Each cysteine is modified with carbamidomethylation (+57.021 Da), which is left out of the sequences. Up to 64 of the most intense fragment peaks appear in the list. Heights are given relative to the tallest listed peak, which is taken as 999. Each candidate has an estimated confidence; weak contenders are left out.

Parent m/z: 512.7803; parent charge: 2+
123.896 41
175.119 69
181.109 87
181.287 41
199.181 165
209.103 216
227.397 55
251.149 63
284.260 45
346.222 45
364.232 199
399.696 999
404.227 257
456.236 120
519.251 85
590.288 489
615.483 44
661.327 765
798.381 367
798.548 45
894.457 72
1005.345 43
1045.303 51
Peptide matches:
- ILHAADATGR 0.99
Calculated monoisotopic mass: 1023.5461 Da
Precursor error: -0.1 ppm
Cleavages seen: 7 of 9
From protein: L-aspartate oxidase (nadB, Q8XA23)
Species: Escherichia coli
Neutral mass: 1023.546 Da
Order not shown by the fragments: A7-G9
Interpreted peaks: 399.696 y8(2+); 661.327 y7; 590.288 y6; 798.381 y8; 404.227 y4; 209.103 internal HA; 364.232 b3; 199.181 a2; 456.236 y9(2+); 181.109 internal HA-CO; 519.251 y5; 175.119 y1; 251.149 internal LH; 346.222 b3-H2O

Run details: The study covers Escherichia coli and Saccharomyces cerevisiae. Sample details: material: recombinant Trx-Pol32 RBM (aa 248-264) fusion protein expressed in E. coli; treatment: in vitro kinase reaction with TAP-tagged Cka2. Protein cleavage by trypsin. MS/MS on Orbitrap Exploris 480, fragmentation by HCD.